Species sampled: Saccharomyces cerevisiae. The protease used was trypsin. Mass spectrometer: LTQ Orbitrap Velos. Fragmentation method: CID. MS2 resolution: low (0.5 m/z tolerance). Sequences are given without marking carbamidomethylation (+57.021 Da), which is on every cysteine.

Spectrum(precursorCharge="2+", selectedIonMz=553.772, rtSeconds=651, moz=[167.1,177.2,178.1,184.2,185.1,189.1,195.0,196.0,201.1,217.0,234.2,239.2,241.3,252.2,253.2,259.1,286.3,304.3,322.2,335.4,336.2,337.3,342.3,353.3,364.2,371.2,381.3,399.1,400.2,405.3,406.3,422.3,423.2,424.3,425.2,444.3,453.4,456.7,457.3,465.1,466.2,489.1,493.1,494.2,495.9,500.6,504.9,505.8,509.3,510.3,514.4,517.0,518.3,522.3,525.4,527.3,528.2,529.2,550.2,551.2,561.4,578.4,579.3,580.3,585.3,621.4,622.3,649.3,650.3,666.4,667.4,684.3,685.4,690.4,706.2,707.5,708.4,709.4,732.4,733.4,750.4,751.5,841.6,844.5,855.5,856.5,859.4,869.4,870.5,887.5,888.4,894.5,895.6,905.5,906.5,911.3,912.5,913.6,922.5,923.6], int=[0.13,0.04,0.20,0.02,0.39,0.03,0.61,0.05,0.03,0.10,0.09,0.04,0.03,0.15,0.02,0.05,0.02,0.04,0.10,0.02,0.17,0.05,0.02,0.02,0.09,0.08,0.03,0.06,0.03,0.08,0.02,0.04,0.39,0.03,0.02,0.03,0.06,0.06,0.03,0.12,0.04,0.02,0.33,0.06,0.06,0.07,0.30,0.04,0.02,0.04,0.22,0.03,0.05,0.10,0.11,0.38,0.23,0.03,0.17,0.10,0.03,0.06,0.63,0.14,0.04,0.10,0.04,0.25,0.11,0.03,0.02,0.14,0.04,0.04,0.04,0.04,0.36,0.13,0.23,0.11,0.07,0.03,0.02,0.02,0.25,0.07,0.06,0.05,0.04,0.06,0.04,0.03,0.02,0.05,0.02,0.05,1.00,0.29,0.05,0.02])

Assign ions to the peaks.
{"y1 +R[Label:13C(6)15N(4)]": 185.1, "y2 +H": 322.2, "y3 +T": 423.2, "y4 +V": 522.3, "y5 +G": 579.3, "y6 +E": 708.4, "y7 +F": 855.5, "y8 +G": 912.5, "y9²⁺ +H": 525.4, "b2 +GH": 195.0, "b3 +G": 252.2, "b4 +F": 399.1, "b6 +EG": 585.3, "b7 +V": 684.3, "b9 +TH": 922.5, "y3-H2O": 405.3, "y5-H2O": 561.4, "y6-H2O": 690.4, "b2-H2O": 177.2, "b2-NH3": 178.1, "b3-H2O": 234.2, "b5-H2O": 510.3, "b7-H2O": 666.4, "a2": 167.1, "a4": 371.2, "y3+i": 424.3, "y5+i": 580.3, "b7-H2O+i": 667.4, "b7+i": 685.4, "y6+i": 709.4, "y7+i": 856.5, "y8+i": 913.6, "b9+i": 923.6}

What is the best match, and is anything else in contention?
GHGFEGVTHR[Label:13C(6)15N(4)]
Estimated confidence: 99%